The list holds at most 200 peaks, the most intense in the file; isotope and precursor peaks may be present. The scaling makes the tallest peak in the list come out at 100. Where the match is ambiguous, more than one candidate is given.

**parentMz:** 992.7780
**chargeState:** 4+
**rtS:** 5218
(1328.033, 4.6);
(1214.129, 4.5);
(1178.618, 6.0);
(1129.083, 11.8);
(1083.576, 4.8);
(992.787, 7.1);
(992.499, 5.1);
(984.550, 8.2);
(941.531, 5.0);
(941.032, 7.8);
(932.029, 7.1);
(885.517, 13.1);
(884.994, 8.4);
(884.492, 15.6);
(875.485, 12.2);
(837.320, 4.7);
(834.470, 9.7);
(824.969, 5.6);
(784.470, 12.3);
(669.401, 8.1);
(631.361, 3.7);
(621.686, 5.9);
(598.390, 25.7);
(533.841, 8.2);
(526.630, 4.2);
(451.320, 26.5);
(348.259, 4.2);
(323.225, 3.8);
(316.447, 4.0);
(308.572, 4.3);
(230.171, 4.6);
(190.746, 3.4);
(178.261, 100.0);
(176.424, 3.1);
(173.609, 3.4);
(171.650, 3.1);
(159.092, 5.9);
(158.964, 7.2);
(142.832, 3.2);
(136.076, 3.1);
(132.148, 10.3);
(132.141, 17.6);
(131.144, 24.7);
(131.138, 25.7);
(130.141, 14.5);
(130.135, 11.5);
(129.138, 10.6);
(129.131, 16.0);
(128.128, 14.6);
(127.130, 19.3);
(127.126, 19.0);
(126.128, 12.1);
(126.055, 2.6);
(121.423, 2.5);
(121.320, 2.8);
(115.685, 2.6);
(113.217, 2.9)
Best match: (tmtpro)-TEVK(tmtpro)AEAGNSATLSC(cam)EVAQAQTEVTWFK(tmtpro), probability 90%
Theoretical neutral mass: 3967.0819 Da
Intensity explained: 65%
Protein: Obscurin (Obscn, A2AAJ9)
Residues: 2067-2094
Residues the ladder does not order: T1-K4, A5-A7, G8-T12, C15-E16, Q19-V24
Peak identities: tag reporter at 126.13, tag reporter at 127.13, tag reporter at 127.13, tag reporter at 128.13, tag reporter at 129.13, tag reporter at 129.14, tag reporter at 130.14, tag reporter at 130.14, tag reporter at 131.14, tag reporter at 131.14, tag reporter at 132.14, tag reporter at 132.15, W immonium at 159.09, y1 at 451.32, b4++ at 533.84, y2 at 598.39, b7++ at 669.40, y3 at 784.47, b11-H2O++ at 824.97, b12-H2O++ at 875.49, b12++ at 884.49, b12++ isotope at 884.99, y4 at 885.52, b13-H2O++ at 932.03, b13++ at 941.03, b13++ isotope at 941.53, b14++ at 984.55, b16++ at 1129.08, b17++ at 1178.62, b18++ at 1214.13

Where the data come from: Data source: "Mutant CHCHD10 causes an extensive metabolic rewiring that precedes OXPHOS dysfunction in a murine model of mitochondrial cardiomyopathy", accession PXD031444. Sample organism: Mus musculus. Experimental condition: material: heart. Digestion enzyme: trypsin. Mass spectrometer Orbitrap Fusion Lumos, fragmentation HCD.